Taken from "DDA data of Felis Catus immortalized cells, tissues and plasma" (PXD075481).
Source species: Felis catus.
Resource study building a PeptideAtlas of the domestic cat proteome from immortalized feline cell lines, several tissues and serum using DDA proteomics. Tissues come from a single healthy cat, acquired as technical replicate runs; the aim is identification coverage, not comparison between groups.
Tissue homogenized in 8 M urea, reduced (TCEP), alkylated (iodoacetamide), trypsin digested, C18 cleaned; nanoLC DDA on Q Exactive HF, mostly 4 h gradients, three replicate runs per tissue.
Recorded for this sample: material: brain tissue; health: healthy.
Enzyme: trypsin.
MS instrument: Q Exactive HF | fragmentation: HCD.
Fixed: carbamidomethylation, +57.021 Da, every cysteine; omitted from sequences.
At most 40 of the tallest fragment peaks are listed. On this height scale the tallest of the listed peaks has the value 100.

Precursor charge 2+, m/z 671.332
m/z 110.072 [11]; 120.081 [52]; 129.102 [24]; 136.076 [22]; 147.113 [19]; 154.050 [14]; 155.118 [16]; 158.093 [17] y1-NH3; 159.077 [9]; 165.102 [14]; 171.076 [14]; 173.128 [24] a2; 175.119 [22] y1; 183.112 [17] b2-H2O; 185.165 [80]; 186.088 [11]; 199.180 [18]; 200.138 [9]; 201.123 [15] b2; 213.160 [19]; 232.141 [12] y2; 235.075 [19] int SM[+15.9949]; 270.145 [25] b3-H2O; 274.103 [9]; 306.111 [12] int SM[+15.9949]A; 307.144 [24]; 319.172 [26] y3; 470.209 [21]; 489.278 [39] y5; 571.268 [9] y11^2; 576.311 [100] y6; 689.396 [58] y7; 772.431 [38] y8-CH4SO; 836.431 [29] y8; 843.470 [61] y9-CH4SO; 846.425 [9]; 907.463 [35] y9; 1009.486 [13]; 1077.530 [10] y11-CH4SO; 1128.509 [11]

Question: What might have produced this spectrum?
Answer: LSSM[+15.9949]AM[+15.9949]ISGLSGR [99%]

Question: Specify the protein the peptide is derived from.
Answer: Myosin light chain kinase, smooth muscle (MYLK, A0ABI7XV90), residues 1910 to 1922.